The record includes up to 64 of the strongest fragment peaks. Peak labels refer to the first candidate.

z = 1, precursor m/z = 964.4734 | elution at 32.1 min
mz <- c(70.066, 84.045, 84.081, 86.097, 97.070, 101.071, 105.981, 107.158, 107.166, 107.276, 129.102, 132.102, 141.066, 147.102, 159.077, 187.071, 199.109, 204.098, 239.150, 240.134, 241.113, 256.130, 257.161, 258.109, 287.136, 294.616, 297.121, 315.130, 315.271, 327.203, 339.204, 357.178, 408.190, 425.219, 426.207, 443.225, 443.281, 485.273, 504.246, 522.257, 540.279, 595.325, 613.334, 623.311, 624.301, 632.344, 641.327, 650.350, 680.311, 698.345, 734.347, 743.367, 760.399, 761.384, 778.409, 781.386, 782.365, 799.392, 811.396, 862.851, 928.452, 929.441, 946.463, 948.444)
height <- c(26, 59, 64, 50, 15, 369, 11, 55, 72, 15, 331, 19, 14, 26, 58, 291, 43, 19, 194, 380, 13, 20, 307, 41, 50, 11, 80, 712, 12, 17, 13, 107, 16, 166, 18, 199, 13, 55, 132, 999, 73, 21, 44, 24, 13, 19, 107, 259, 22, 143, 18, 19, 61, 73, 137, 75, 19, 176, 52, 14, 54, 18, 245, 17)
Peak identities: 70.066 = immonium P; 84.045 = immonium E-H2O; 84.081 = immonium K-NH3; 101.071 = immonium Q; 159.077 = a2; 187.071 = b2; 199.109 = internal-PT; 256.130 = internal-PTG; 257.161 = internal-QK; 258.109 = internal-EQ; 287.136 = a3; 315.130 = b3; 327.203 = internal-KPT; 357.178 = internal-PTGT; 443.225 = b4; 504.246 = y5-H2O; 522.257 = y5; 540.279 = b5; 613.334 = a6; 623.311 = b6-H2O; 624.301 = b6-NH3; 632.344 = y6-H2O; 641.327 = b6; 650.350 = y6; 698.345 = b7; 760.399 = y7-H2O; 761.384 = y7-NH3; 778.409 = y7; 781.386 = b8-H2O; 782.365 = b8-NH3; 799.392 = b8; 946.463 = precursor-H2O
Call: GEQKPTGTF - 99%
PTMs: none | Chemical formula: C42H65N11O15 | Precursor error: -0.0 ppm | Matched intensity: 73% | Bonds covered: 7 of 8 | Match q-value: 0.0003 | Taxon: Homo sapiens

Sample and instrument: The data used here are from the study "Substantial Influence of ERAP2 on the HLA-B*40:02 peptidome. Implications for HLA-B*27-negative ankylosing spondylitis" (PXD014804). Source species: Homo sapiens. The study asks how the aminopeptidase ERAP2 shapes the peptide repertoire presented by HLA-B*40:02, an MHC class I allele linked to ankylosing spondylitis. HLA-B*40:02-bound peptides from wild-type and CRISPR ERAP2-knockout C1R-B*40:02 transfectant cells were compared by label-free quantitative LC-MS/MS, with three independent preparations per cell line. Take into account that no protease digestion was applied to these peptides. Fragmentation by HCD; spectra measured on Q Exactive.